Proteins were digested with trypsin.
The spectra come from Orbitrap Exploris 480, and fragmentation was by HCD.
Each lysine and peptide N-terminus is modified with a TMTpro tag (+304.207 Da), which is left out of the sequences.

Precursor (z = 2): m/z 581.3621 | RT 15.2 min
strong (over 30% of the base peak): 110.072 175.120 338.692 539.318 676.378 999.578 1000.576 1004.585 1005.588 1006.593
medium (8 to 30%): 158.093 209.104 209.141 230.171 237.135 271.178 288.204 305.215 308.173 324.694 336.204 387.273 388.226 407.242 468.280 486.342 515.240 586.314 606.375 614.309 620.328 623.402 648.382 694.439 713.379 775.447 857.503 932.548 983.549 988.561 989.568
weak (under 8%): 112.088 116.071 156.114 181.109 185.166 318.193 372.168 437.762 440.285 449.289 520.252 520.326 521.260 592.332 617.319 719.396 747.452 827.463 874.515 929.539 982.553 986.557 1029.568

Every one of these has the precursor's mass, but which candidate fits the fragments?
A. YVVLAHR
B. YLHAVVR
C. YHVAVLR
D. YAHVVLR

It is D, YAHVVLR.

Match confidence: 99%
Peak identities: 110.072 H immonium, 112.088 R-NH3 immonium, 158.093 y1-NH3, 175.120 y1, 271.178 y2-NH3, 288.204 y2, 305.215 cleaved tag, 308.173 AHV internal, 336.204 HVV internal, 387.273 y3, 388.226 b4²⁺, 407.242 AHVV internal, 437.762 b5²⁺, 440.285 a1, 449.289 HVVL internal, 468.280 b1, 486.342 y4, 539.318 b2, 606.375 y5-NH3, 623.402 y5, 648.382 a3, 676.378 b3, 694.439 y6, 747.452 a4, 775.447 b4, 874.515 b5